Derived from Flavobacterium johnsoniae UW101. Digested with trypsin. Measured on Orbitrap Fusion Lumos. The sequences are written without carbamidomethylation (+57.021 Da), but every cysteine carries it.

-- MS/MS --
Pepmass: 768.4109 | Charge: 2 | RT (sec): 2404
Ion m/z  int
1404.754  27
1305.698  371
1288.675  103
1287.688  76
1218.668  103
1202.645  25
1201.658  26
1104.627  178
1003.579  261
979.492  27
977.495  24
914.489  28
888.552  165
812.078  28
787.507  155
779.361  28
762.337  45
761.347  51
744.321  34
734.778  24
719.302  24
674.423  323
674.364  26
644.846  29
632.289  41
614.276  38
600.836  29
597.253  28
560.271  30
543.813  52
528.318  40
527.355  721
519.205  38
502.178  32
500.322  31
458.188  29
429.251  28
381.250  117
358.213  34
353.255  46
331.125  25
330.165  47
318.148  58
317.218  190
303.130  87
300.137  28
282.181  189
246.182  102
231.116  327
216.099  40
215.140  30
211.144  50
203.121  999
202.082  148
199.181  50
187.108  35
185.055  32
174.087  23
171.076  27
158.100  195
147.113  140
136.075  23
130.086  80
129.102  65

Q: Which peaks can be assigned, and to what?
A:
y1 147.11
y2 246.18
y3 317.22
y5 527.36
y6 674.42
y7 787.51
y8 888.55
y9 1003.58
y10 1104.63
y11 1218.67
y12 1305.70
b2 231.12
b3 318.15
y1-18 129.10
y1-17 130.09
y10-18^2 543.81
y11-17 1201.66
y11-18^2 600.84
y12-18 1287.69
y12-17 1288.68
y12-17^2 644.85
b3-18 300.14
a2 203.12
int. SN-28 174.09
int. VS 187.11
int. SN 202.08
int. PI 211.14
int. TL 215.14
int. NT 216.10
int. PIA 282.18
int. SNT 303.13
int. DTL 330.17
int. NTD 331.13
int. LFP 358.21
int. PIAV 381.25
int. FPIA 429.25

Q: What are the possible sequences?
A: {"MVSNTDTLFPIAVK": 0.99}

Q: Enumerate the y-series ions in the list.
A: y1, y2, y3, y5, y6, y7, y8, y9, y10, y11 and y12.